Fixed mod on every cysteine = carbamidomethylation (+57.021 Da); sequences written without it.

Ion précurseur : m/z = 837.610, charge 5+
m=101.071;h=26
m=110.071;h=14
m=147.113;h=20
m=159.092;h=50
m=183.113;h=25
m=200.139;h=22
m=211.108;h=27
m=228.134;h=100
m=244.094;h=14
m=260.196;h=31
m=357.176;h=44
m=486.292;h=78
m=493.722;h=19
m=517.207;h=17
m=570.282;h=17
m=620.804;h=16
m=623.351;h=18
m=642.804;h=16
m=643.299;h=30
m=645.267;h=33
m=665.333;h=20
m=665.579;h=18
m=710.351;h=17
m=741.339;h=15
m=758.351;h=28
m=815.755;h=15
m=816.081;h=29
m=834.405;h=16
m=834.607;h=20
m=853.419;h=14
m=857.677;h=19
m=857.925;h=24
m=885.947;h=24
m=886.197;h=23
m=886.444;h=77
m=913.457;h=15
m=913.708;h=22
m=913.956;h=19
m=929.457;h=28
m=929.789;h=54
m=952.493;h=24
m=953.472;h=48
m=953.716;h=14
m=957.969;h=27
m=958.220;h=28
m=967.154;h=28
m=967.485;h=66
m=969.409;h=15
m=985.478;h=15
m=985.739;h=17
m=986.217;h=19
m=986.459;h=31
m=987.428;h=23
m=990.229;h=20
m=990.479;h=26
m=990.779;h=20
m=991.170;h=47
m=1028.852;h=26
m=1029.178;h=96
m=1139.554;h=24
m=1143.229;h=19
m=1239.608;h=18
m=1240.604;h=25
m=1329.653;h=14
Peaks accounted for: y1 +K 147.113, y2 +L 260.196, y4 +PE 486.292, y5 +H 623.351, y8 +N[+0.9840]SQ 953.472, y9 +W 1139.554, y9 2+ 570.282, y10 +T 1240.604, y10 2+ 620.804, y21 3+ 816.081, y23 2+ +PD 1329.653, y24 3+ +E 929.789, y25 3+ +L 967.485, y26 3+ +A 991.170, y27 3+ +N 1029.178, b2 +LN 228.134, b3 +E 357.176, b4 +C 517.207, b5 +Q 645.267, b6 +L 758.351, b2-NH3 211.108, b8-NH3 969.409, a2 200.139, int. NE 244.094, immonium Q 101.071, immonium H 110.071, immonium W 159.092
Assignment: LNECQLNNLNALEPDHRVESEGGLIQTWN[+0.9840]SQHPELK (prob. 55%); else LNECQLNNLNALEPDHRVESEGGLIQTWNSQ[+0.9840]HPELK (prob. 40%)

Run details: Experimental condition: material: tempeh; extract: SDS lysate, S-Trap tryptic peptides. Enzymatic digestion was performed using trypsin. Recorded with HCD fragmentation (instrument: Orbitrap Exploris 480).